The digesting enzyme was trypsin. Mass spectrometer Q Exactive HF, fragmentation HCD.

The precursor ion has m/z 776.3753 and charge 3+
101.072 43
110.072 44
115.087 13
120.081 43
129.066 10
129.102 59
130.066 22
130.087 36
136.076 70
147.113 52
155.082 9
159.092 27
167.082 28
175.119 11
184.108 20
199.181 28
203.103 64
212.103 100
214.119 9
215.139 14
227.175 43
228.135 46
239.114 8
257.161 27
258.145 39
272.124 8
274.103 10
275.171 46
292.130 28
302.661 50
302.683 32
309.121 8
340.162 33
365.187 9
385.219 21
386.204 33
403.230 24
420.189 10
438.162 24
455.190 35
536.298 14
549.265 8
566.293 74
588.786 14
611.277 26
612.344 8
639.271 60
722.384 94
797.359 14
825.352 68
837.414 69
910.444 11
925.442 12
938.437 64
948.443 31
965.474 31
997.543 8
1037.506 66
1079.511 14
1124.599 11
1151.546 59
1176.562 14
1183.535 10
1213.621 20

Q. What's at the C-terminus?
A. Lysine, i.e. K.

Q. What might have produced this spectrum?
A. DGTEIHWVVNPNQDGVYQQK
Probability: 99%

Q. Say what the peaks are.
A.
Imm-Q	101.07
Imm-H	110.07
y(1)-H2O	129.10
y(1)-NH3	130.09
Imm-Y	136.08
y(1)	147.11
Imm-W	159.09
internal NP-CO	184.11
internal NP	212.10
internal VN	214.12
y(2)-H2O	257.16
y(2)-NH3	258.15
internal DGV	272.12
b(3)	274.10
y(2)	275.17
internal YQ	292.13
internal PNQ	340.16
y(3)-H2O	385.22
y(3)-NH3	386.20
y(3)	403.23
b(7)²⁺	420.19
internal PNQD	455.19
internal IHWV	536.30
y(4)-NH3	549.27
y(4)	566.29
y(10)²⁺	588.79
internal PNQDGV	611.28
y(6)	722.38
y(7)	837.41
a(8)	910.44
b(8)	938.44
y(8)-NH3	948.44
y(8)	965.47
b(9)	1037.51
y(9)	1079.51
b(10)	1151.55
y(10)	1176.56

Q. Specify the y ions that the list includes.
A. y1, y2, y3, y4, y6, y7, y8, y9 and y10.

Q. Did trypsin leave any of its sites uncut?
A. None present.

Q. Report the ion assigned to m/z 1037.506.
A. The peak at m/z 1037.506 is b(9): the first 9 residues (DGTEIHWVV), charge 1+.

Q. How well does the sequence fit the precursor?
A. The calculated m/z comes out at 776.3732, for an error of +2.7 ppm.